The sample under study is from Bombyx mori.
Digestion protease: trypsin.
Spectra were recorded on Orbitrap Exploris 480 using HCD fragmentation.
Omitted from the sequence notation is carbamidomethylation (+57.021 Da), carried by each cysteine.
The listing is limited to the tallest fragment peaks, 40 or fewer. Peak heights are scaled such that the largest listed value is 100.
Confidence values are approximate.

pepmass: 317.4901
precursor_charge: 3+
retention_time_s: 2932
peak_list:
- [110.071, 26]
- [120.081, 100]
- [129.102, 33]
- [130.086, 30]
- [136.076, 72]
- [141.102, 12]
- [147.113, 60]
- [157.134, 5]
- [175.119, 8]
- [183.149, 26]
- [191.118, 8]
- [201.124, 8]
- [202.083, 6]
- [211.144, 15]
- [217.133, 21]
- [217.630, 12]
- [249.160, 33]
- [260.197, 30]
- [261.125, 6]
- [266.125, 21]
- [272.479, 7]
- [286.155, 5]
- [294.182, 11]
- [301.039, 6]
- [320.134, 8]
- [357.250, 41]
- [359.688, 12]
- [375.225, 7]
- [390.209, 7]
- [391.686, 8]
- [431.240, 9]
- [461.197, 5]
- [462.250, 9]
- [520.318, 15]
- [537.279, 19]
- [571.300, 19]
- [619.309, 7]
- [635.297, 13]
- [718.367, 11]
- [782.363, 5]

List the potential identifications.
{"APFGM(+15.99)HFK": "99%"}

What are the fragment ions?
* 120.081 = F immonium
* 147.113 = y1
* 129.102 = y1-H2O
* 130.086 = y1-NH3
* 110.071 = H immonium
* 571.300 = y5-CH4SO
* 635.297 = y5
* 359.688 = y6-CH4SO++
* 141.102 = a2
* 294.182 = y2
* 718.367 = y6-CH4SO
* 431.240 = y3
* 391.686 = y6++
* 782.363 = y6

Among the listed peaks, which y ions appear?
y1, y2, y3, y5 and y6.

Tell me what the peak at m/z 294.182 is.
Peak at m/z 294.182, assigned y2: the last 2 residues (FK), charge 1+.

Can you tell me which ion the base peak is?
You are looking at F immonium at m/z 120.081, which corresponds to the immonium ion of phenylalanine.

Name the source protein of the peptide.
Vitellogenin (VG, Q27309), residues 1276 to 1283 (other genes whose proteins hold it: 1).